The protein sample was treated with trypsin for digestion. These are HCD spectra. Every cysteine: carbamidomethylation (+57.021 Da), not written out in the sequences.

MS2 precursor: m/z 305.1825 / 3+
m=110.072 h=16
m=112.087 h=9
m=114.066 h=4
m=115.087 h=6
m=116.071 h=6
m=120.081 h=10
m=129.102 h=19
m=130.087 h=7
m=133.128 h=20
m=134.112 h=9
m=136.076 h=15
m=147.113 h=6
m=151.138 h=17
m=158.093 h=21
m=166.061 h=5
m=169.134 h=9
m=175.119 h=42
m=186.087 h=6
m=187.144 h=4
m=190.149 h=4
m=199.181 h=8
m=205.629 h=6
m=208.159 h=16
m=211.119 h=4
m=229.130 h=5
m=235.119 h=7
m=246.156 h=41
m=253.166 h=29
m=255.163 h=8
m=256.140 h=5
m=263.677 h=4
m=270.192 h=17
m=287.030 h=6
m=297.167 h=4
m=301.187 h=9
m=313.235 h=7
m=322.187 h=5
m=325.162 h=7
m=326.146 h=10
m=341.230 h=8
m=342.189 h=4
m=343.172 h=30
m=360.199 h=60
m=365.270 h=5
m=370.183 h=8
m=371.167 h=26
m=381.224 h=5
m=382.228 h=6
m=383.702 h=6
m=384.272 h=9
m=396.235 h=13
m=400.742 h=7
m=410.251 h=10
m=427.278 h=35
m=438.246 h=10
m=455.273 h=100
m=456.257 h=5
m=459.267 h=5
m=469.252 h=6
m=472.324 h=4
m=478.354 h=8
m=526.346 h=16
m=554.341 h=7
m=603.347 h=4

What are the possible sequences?
LRANVNAR (0.99)

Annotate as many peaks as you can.
m/z 112.087: immonium R-NH3
m/z 158.093: y1-NH3
m/z 175.119: y1
m/z 186.087: int AN
m/z 229.130: y2-NH3
m/z 246.156: y2
m/z 253.166: b2-NH3
m/z 270.192: b2
m/z 313.235: a3
m/z 341.230: b3
m/z 342.189: y3-H2O
m/z 343.172: y3-NH3
m/z 360.199: y3
m/z 427.278: a4
m/z 438.246: b4-NH3
m/z 455.273: b4
m/z 459.267: y4
m/z 526.346: a5
m/z 554.341: b5

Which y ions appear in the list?
y1, y2, y3 and y4.

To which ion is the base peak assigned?
You are looking at b4 at m/z 455.273, which corresponds to the first 4 residues (LRAN), charge 1+.

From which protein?
Nuclear factor NF-kappa-B p100 subunit (NFKB2, Q00653), residues 657 to 664.

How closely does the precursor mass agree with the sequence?
Using the theoretical m/z of 305.1824, one obtains an error of +0.4 ppm.